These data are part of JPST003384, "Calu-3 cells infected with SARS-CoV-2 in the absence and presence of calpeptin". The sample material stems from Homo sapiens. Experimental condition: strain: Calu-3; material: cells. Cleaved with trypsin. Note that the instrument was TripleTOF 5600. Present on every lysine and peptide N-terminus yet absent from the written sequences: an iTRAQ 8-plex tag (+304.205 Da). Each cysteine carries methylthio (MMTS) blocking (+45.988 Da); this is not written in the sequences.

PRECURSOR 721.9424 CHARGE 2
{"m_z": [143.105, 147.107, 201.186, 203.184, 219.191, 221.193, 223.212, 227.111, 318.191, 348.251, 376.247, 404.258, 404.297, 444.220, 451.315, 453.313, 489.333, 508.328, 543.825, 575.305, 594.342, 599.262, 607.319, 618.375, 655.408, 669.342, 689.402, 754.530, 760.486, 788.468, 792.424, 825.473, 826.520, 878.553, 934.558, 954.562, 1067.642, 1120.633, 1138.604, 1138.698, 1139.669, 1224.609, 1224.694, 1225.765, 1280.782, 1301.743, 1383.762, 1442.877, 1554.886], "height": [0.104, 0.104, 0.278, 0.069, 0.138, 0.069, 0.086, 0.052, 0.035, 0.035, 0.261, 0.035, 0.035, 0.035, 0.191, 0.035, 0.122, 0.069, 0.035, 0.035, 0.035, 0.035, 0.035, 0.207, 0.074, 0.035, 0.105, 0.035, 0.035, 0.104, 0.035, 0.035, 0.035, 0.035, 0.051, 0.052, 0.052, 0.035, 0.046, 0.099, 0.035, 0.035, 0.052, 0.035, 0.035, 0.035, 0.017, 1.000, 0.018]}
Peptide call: ALEAVFGK [firm]
Modified residues: only the fixed ones
Elemental formula: C53[13C]14H111N15[15N]2O17
Theoretical neutral mass: 1441.8754 Da
Precursor mass error: -3.6 ppm
Cleavages seen: 6 of 7
From protein: RNA-binding motif protein, X chromosome (RBMX, P38159)
Location: 23-30
Species: Homo sapiens
Order not shown by the fragments: F6-G7
Fragment matches:
| m/z | ion |
|---|---|
| 1442.877 | p |
| 376.247 | b1 |
| 618.375 | b3 |
| 451.315 | y1 |
| 489.333 | b2 |
| 689.402 | b4 |
| 788.468 | b5 |
| 655.408 | y3 |
| 954.562 | y6 |
| 1067.642 | y7 |
| 348.251 | a1 |
| 760.486 | a5 |